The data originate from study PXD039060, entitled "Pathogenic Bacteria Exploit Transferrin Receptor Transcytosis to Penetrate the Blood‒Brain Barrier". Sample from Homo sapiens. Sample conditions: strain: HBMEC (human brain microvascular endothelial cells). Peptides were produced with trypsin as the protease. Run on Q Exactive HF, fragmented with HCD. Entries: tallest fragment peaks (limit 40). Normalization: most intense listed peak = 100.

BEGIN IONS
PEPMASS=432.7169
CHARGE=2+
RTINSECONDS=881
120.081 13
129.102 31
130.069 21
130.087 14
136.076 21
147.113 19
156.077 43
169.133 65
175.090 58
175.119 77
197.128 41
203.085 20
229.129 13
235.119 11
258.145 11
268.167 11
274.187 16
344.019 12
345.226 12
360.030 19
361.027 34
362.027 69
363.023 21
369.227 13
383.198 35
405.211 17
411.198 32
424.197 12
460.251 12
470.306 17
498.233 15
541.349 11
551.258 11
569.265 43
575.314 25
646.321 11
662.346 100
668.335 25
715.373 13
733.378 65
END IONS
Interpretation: MASGLTER
ID confidence: probable
Runners-up: MASNVTNK [outside chance]
More than one sequence is compatible with the scan.
Molecular formula: C34H61N11O13S
Theoretical neutral mass: 863.4171 Da
Precursor mass error: +2.5 ppm
Explained intensity: 36%
Cleavages seen: 5 of 7
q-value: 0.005
Neutral mass: 863.419 Da
Peak identities for the first candidate:
- 662.346: y6+
- 175.119: y1+
- 733.378: y7+
- 175.090: a2+
- 575.314: y5+
- 203.085: b2+
- 405.211: y3+
- 715.373: y7-H2O+
- 424.197: precursor-NH3++
- 258.145: internal SGL